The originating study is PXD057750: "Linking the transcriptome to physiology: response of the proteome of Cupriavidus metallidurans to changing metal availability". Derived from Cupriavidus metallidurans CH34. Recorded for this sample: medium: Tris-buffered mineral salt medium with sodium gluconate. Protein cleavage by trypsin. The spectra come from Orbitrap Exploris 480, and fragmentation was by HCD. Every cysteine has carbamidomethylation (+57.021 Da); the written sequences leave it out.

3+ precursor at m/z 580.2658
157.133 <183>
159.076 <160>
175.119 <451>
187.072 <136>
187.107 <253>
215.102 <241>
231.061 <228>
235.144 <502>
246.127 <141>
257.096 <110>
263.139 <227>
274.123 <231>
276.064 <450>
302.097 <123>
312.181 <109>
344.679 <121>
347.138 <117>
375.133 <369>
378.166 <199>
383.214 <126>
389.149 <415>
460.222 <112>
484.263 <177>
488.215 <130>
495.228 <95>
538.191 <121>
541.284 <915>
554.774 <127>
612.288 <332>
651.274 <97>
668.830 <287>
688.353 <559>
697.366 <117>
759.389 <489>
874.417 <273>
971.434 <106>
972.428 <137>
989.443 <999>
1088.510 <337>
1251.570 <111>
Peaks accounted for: [(175.12, "y1 +R"), (312.18, "y2 +H"), (383.21, "y3 +A"), (484.26, "y4 +T"), (541.28, "y5 +G"), (688.35, "y6 +F"), (344.68, "y6++"), (759.39, "y7 +A"), (874.42, "y8 +D"), (989.44, "y9 +N[+0.9840]"), (495.23, "y9++"), (1088.51, "y10 +V"), (1251.57, "y11 +Y"), (274.12, "b2 +LC"), (389.15, "b3 +D"), (488.22, "b4 +V"), (651.27, "b5 +Y"), (971.43, "y9-H2O"), (246.13, "a2"), (460.22, "a4"), (159.08, "GT internal"), (187.07, "DA internal"), (187.11, "DV-CO internal"), (215.10, "DV internal"), (231.06, "N[+0.9840]D internal"), (235.14, "VY-CO internal"), (263.14, "VY internal"), (276.06, "CD internal"), (302.10, "N[+0.9840]DA internal"), (375.13, "CDV internal"), (378.17, "DVY internal")]
Plausible peptides: {"LCDVYVN[+0.9840]DAFGTAHR": "99%"}
Mods: deamidation on N7
Elemental formula: C75H111N21O25S
Monoisotopic mass: 1737.7781 Da
Explained intensity: 85%
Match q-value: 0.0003
Protein: Phosphoglycerate kinase (pgk2, Q1LR39)
Taxon: Cupriavidus metallidurans
Neutral mass: 1737.776 Da
Order taken from the database: L1-C2